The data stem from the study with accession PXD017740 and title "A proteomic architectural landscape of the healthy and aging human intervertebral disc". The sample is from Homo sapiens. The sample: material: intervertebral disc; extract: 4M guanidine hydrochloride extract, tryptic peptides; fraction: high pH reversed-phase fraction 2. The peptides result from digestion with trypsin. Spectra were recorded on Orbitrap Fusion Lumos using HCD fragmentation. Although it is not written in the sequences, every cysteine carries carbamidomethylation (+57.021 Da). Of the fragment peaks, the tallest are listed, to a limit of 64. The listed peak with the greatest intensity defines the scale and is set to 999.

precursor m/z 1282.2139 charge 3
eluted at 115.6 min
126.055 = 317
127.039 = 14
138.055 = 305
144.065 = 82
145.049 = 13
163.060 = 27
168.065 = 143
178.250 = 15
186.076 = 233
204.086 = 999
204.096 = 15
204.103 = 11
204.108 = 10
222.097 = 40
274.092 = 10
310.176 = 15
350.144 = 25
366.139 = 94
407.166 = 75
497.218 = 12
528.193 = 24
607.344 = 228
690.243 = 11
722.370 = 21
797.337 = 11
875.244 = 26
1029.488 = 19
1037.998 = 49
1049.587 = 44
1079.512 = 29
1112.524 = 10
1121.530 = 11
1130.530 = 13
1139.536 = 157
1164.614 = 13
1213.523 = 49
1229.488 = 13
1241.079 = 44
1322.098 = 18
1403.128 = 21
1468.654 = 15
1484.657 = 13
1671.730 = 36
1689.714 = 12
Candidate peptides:
1) YFWYHNDTLLDPSLYK carrying about 1769 Da of N-glycan of unsettled composition, taking the precursor as the M+1 isotope peak (0.90)
Precursor neutral mass: 3843.620 Da
Peak labels:
* 204.086 = ox HexNAc
* 138.055 = ox HexNAc fragment
* 186.076 = ox HexNAc-H2O
* 607.344 = y5
* 1139.536 = Y1²⁺
* 168.065 = ox HexNAc-2H2O
* 366.139 = ox HexHexNAc
* 144.065 = ox HexNAc fragment
* 1037.998 = Y0²⁺
* 1049.587 = y9
* 1241.079 = Y2²⁺
* 528.193 = ox Hex2HexNAc
* 1403.128 = Y4²⁺
* 722.370 = y6
* 1322.098 = Y3²⁺
* 310.176 = y2
* 1468.654 = b11
* 1164.614 = y10
* 497.218 = b3
* 797.337 = b5